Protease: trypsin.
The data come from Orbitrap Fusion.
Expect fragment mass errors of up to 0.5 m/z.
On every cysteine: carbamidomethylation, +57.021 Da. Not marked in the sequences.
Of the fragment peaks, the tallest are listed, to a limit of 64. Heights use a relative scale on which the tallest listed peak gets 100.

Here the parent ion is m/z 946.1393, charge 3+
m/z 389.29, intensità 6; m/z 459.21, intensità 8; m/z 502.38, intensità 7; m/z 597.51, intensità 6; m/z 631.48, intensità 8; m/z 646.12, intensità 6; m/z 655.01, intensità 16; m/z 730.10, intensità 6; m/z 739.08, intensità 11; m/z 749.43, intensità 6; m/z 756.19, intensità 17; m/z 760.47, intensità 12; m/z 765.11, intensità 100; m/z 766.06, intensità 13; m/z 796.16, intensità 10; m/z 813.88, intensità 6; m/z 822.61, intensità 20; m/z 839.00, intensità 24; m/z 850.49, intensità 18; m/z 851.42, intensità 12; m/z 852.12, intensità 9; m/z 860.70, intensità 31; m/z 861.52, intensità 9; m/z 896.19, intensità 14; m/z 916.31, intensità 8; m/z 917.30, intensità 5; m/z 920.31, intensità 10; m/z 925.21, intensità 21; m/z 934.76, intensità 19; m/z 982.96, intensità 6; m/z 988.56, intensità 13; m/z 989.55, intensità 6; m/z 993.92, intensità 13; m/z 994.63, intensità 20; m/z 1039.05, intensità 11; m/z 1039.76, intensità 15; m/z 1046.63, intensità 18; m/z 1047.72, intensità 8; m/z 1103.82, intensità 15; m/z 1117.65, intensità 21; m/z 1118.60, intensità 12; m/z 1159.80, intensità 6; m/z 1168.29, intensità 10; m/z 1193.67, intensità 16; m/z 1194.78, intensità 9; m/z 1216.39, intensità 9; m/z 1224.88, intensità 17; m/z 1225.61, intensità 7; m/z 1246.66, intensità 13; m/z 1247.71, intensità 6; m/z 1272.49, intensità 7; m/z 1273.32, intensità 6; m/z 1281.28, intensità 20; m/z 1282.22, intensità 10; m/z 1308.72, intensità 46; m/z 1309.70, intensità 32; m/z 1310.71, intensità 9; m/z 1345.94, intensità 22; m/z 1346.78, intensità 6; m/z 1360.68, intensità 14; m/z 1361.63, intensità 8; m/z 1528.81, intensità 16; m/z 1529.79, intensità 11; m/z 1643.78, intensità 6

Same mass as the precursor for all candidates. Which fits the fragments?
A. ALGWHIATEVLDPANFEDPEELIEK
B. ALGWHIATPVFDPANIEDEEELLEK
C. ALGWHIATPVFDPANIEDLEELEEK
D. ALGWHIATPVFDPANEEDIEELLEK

Select D (ALGWHIATPVFDPANEEDIEELLEK).

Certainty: high
Annotation: y(3) = 389.29 | y(4) = 502.38 | y(5) = 631.48 | y(6) = 760.47 | y(8) = 988.56 | y(9) = 1117.65 | y(10) = 1246.66 | y(11) = 1360.68 | y(13) = 1528.81 | y(13)++ = 765.11 | y(14) = 1643.78 | y(14)++ = 822.61 | y(15)++ = 896.19 | y(17)++ = 993.92 | b(7) = 749.43 | b(8) = 850.49 | b(10) = 1046.63 | b(11) = 1193.67 | b(11)++ = 597.51 | b(12) = 1308.72 | b(12)++ = 655.01 | b(14)++ = 739.08 | b(15)++ = 796.16 | b(16)++ = 860.70 | b(17)++ = 925.21 | b(18)++ = 982.96 | b(19)++ = 1039.05 | b(20)++ = 1103.82 | b(21)++ = 1168.29 | b(22)++ = 1224.88 | b(23)++ = 1281.28 | b(24)++ = 1345.94 | b(12)-H2O++ = 646.12 | b(14)-H2O++ = 730.10 | b(8) isotope = 851.42 | y(8) isotope = 989.55 | b(10) isotope = 1047.72 | y(9) isotope = 1118.60 | b(11) isotope = 1194.78 | y(10) isotope = 1247.71 | b(12) isotope = 1309.70 | y(11) isotope = 1361.63 | y(13) isotope = 1529.79